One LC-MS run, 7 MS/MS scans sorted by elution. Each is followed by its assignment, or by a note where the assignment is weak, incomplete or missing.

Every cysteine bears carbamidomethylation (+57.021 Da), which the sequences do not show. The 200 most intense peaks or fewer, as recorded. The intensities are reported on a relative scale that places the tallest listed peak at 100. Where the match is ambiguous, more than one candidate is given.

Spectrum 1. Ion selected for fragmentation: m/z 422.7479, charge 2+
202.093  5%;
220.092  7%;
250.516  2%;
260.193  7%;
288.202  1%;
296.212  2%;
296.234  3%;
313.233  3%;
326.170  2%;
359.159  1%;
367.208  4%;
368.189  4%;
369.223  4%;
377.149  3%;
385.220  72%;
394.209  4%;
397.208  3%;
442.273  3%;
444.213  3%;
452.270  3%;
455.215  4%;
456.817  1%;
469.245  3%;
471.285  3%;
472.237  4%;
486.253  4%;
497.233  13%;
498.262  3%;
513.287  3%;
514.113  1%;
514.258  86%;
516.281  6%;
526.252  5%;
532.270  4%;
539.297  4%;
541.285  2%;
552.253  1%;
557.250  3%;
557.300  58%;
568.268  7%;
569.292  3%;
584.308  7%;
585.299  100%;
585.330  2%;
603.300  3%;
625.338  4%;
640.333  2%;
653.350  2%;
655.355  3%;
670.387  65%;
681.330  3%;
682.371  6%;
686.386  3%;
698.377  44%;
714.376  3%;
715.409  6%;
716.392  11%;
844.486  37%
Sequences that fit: unassigned

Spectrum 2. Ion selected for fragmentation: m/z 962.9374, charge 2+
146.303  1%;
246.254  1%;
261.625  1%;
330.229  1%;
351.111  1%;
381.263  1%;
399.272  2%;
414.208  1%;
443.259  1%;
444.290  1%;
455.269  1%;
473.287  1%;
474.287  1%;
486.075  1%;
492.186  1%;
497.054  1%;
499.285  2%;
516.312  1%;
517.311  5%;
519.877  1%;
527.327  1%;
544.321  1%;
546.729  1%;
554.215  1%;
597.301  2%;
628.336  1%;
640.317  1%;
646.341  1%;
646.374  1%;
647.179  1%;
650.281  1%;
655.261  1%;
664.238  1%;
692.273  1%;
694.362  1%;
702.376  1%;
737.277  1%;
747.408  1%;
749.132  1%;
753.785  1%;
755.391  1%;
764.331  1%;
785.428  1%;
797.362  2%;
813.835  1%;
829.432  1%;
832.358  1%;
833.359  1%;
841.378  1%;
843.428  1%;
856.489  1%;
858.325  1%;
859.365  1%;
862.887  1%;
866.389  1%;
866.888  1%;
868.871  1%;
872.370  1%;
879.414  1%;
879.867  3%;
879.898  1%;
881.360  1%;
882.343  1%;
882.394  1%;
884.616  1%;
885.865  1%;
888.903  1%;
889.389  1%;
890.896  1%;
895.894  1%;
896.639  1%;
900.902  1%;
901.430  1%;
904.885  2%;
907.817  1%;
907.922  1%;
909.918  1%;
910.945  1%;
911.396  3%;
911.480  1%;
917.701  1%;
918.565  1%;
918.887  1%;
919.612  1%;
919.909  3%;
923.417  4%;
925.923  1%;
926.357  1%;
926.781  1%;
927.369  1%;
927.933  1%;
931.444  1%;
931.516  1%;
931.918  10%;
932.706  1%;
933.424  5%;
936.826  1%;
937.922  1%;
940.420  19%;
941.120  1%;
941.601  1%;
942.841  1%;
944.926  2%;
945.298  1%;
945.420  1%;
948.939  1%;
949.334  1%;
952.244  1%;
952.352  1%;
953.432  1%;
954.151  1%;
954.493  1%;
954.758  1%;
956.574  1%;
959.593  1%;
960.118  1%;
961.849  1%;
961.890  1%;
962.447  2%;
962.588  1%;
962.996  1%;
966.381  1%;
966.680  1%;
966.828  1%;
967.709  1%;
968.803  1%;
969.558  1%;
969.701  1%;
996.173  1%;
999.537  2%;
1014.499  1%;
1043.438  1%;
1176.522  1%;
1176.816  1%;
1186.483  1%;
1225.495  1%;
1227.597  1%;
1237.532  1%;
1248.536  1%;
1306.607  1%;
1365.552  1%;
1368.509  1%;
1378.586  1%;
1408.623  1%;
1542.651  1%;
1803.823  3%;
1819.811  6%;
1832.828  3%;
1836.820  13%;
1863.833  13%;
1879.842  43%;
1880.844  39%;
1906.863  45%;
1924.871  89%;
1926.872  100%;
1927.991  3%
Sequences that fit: no reliable match

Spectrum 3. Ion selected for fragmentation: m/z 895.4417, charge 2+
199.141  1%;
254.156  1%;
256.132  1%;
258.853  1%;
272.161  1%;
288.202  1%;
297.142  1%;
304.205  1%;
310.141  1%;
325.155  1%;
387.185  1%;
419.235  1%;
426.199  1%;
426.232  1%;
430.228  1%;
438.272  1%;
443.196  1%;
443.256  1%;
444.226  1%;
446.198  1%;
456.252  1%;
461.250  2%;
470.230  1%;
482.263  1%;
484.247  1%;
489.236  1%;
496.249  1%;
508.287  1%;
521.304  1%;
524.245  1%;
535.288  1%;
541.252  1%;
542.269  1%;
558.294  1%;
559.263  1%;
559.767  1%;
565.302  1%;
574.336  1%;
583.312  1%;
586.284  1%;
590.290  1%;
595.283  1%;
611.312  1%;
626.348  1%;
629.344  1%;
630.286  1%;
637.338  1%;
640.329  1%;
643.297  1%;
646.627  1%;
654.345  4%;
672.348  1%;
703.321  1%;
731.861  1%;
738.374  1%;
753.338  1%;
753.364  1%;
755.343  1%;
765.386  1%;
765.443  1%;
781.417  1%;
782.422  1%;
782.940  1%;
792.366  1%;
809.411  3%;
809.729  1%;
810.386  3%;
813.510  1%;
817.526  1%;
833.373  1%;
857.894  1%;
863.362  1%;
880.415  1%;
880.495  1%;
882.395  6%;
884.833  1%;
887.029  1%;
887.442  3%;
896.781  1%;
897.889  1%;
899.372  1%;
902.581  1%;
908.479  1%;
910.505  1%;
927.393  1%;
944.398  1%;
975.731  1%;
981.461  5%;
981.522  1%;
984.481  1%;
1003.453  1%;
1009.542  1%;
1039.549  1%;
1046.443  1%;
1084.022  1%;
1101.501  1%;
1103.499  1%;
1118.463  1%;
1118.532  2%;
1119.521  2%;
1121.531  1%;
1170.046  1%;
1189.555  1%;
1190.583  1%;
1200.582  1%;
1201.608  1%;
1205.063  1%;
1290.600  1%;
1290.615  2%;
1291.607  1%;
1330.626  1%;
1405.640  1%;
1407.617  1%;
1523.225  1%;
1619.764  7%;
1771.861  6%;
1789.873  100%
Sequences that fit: unknown
Several fragments fit a peptide of similar m/z: GITINTAHVEYETANR (2+, m/z 894.94): 272.161 [b3], 461.250 [y4], 590.290 [y5], 882.395 [y7], 981.461 [y8], 1189.555 [y10], 1290.615 [y11]

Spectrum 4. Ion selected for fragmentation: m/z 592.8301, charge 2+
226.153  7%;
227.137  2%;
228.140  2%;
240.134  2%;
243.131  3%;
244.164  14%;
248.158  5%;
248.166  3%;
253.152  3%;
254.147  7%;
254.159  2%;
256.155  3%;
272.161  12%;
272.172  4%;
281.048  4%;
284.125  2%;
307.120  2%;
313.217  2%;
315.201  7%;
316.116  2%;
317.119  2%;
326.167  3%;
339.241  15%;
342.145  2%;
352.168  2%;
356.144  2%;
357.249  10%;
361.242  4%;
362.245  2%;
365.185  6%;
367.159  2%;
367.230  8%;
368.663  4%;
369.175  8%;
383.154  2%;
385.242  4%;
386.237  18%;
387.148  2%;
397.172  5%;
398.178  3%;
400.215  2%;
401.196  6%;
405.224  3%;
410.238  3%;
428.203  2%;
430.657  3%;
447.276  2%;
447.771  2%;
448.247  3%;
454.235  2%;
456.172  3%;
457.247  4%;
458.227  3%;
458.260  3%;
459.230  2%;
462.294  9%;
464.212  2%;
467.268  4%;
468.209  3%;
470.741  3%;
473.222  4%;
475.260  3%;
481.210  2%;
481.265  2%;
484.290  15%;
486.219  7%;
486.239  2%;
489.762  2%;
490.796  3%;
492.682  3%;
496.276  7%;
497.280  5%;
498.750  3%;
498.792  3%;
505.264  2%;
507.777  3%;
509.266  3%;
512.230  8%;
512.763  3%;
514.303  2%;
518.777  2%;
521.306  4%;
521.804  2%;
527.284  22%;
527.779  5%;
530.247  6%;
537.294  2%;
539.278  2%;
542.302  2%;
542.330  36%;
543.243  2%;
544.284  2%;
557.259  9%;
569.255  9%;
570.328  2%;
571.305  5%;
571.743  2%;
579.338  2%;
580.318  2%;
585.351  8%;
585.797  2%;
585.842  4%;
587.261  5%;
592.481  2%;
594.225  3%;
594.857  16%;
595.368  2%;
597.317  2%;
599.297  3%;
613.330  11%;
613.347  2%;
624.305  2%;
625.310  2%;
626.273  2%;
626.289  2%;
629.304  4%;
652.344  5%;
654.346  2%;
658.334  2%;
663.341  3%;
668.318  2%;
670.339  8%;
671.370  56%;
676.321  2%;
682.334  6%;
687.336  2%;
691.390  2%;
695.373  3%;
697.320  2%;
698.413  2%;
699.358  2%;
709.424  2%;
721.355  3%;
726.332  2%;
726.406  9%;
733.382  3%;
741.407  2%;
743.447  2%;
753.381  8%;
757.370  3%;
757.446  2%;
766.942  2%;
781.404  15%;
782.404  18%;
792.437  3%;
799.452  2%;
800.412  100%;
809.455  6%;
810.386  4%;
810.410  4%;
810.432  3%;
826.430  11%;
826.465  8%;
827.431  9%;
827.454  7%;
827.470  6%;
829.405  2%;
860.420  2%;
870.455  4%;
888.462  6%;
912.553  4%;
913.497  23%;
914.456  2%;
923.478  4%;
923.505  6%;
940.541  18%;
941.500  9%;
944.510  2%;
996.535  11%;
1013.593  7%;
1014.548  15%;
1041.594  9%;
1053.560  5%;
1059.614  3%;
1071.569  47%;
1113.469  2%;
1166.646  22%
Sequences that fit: no confident match

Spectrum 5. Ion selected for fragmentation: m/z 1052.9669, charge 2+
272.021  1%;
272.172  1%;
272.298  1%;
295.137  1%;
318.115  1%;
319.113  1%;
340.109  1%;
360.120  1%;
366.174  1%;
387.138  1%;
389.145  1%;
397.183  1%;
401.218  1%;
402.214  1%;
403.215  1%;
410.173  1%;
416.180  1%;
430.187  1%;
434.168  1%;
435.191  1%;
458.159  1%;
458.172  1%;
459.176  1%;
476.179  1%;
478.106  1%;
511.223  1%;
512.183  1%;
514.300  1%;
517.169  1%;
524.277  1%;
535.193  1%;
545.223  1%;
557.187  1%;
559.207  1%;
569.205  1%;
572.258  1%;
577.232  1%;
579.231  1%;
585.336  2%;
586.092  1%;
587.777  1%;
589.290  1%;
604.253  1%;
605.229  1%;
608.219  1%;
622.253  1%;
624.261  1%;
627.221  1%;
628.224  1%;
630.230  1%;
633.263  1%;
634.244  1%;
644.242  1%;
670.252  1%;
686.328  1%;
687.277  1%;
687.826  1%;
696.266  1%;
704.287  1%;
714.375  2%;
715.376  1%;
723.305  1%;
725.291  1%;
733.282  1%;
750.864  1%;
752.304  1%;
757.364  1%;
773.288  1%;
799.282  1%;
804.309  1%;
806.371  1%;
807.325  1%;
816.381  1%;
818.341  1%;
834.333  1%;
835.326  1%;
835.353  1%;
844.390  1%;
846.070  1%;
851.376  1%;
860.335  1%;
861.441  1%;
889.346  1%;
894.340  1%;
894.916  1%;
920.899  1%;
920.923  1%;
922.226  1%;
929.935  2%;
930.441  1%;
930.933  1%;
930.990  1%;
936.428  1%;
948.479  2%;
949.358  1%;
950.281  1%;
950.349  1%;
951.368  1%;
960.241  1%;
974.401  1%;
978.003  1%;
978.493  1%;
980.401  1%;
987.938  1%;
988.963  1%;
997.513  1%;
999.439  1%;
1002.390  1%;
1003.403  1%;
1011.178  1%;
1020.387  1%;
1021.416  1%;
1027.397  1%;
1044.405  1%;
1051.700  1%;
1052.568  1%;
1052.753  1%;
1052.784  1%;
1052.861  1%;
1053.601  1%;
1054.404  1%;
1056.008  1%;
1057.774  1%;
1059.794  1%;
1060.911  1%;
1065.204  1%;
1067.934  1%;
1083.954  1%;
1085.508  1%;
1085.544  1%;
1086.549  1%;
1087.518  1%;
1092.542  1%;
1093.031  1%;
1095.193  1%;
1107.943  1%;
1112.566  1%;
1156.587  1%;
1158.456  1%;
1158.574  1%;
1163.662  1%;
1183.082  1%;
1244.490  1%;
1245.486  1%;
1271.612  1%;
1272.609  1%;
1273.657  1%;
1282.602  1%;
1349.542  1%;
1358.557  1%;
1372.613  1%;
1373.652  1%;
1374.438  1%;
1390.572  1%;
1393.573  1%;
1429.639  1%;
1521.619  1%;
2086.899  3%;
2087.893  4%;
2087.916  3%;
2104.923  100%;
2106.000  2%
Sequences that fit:
#1 MDASAEQTDAHSFEALEPR 0.90
Organism: Caulobacter vibrioides
Assigned peaks: 272.172 [y2], 318.115 [b3], 387.138 [b4-18], 401.218 [y3], 458.172 [b5-18], 459.176 [b5-18 isotope], 476.179 [b5], 514.300 [y4], 577.232 [a6], 579.231 [b11^2+], 585.336 [y5], 605.229 [b6], 687.277 [b13-18^2+], 714.375 [y6], 715.376 [y6 isotope], 733.282 [b7], 750.864 [y13^2+], 806.371 [y14-18^2+], 834.333 [b8], 861.441 [y7], 920.923 [y17-18^2+], 929.935 [y17^2+], 930.441 [y17^2+ isotope], 948.479 [y8], 949.358 [b9], 1002.390 [b10-18], 1020.387 [b10], 1085.544 [y9], 1086.549 [y9 isotope], 1156.587 [y10], 1244.490 [b12], 1245.486 [b12 isotope], 1271.612 [y11], 2104.923 [p]

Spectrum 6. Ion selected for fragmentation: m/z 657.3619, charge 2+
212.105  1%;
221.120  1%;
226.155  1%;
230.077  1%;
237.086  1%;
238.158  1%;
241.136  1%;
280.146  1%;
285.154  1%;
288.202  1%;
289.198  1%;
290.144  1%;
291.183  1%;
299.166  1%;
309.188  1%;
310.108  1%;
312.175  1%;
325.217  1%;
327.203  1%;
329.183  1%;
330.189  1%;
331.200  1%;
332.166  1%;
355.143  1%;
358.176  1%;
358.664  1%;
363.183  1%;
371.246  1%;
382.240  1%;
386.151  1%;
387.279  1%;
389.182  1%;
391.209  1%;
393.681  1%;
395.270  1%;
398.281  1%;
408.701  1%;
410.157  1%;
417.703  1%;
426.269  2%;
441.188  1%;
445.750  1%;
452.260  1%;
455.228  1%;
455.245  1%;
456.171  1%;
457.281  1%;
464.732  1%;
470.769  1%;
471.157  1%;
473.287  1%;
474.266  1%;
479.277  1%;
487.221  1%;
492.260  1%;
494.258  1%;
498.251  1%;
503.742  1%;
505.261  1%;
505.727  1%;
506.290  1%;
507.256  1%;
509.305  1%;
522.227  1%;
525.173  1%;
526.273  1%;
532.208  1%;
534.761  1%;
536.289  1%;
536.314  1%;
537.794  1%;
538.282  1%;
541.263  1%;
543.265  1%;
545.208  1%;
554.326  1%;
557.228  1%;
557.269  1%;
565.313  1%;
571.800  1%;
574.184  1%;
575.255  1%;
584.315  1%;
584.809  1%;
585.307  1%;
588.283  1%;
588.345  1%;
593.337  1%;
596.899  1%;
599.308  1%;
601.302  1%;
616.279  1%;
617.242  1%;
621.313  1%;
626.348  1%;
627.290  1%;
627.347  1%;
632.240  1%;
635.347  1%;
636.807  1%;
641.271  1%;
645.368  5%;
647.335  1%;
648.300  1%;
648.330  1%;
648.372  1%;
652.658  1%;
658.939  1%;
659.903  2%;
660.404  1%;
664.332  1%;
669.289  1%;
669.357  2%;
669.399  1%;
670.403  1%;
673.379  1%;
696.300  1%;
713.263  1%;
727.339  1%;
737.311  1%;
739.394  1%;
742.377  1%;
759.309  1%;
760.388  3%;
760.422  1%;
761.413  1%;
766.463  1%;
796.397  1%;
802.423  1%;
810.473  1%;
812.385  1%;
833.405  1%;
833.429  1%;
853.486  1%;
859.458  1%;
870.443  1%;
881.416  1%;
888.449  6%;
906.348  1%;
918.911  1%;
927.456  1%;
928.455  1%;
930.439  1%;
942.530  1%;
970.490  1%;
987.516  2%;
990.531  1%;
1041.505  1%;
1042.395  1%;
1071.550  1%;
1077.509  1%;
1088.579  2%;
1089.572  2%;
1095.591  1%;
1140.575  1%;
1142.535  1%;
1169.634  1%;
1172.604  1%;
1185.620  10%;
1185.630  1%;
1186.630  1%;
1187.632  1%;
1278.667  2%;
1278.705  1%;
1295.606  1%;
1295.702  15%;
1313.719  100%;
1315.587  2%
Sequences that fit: not identified

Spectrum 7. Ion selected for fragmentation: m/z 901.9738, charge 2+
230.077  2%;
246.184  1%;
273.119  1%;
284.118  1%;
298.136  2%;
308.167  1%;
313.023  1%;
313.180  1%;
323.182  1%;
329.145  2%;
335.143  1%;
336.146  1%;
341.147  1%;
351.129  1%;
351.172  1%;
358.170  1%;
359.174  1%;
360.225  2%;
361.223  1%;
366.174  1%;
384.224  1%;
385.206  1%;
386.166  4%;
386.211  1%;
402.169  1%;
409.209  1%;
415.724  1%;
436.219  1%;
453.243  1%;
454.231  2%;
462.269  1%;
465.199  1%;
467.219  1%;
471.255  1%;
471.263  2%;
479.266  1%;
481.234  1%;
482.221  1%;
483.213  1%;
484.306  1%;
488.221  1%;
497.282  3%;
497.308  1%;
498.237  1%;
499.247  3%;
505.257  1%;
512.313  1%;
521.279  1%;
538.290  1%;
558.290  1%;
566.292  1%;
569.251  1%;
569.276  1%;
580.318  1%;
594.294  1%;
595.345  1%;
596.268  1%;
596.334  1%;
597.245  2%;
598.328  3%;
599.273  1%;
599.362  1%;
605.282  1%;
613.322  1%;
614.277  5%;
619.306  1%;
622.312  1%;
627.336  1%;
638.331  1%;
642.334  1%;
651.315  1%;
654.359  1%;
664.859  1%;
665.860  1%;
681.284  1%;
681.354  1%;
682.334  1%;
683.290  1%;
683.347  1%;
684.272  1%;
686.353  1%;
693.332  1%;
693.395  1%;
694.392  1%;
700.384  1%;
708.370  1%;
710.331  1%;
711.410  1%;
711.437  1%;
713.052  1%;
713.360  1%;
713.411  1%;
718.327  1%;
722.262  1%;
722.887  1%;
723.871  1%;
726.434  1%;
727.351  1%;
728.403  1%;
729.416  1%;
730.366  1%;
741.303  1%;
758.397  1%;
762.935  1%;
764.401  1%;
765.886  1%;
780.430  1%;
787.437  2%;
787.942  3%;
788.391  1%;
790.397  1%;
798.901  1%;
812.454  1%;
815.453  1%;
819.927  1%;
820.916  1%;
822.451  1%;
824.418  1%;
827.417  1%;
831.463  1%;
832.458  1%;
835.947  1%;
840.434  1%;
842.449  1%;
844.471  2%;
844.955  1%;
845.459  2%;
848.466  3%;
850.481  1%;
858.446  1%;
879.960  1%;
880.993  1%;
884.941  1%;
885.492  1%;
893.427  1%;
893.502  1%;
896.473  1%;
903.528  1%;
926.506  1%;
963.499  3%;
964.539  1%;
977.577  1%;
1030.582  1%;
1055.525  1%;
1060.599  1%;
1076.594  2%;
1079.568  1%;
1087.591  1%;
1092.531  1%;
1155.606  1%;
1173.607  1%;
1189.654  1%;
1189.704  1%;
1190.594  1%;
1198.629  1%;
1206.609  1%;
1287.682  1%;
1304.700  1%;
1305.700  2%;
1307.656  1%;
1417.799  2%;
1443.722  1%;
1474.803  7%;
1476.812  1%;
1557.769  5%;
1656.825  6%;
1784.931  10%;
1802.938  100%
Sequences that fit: no reliable match

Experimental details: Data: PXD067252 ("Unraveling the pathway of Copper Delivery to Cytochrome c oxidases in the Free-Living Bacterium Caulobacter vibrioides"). This sample is of Caulobacter vibrioides NA1000 origin. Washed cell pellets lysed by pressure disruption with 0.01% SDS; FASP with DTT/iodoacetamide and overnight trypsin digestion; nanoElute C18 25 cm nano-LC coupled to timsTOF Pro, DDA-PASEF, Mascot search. Sample details: strain: NA1000; material: whole cells. The protease here was trypsin. Source instrument: timsTOF Pro.